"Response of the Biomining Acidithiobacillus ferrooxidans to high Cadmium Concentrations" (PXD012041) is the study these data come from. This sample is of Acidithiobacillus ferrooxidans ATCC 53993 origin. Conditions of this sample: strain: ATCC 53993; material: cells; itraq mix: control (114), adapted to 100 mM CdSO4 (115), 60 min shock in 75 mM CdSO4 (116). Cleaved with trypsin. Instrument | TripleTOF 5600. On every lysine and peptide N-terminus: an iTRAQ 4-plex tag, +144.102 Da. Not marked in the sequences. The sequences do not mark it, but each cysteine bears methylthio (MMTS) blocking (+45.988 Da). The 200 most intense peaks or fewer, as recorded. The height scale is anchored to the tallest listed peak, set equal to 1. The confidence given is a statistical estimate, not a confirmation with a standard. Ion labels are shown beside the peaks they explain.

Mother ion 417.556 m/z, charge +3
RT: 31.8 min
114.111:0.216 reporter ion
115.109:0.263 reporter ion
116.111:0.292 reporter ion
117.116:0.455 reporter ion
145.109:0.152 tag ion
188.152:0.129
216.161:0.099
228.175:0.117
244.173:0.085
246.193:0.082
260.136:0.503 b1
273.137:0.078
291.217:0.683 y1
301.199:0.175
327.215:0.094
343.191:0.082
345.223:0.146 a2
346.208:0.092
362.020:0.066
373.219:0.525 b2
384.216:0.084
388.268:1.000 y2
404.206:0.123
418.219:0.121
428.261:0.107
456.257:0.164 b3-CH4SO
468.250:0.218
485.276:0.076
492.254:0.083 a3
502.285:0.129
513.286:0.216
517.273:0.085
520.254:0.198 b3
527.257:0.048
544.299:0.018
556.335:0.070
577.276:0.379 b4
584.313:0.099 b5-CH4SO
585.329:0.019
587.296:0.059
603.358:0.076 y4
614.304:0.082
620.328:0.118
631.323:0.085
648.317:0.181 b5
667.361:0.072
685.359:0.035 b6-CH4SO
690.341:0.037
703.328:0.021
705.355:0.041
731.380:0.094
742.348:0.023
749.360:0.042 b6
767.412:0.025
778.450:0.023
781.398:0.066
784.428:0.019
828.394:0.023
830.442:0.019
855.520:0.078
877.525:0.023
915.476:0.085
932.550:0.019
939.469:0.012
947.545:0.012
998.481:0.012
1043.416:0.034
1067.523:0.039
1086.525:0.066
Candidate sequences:
- DLM[Oxidation]GATNPK [99%]
Modifications: oxidation on M3
Elemental formula: C47[13C]6H91N13[15N]2O17S
Theoretical neutral mass: 1249.6580 Da
Intensity explained: 60%
Bonds covered: 8 of 8
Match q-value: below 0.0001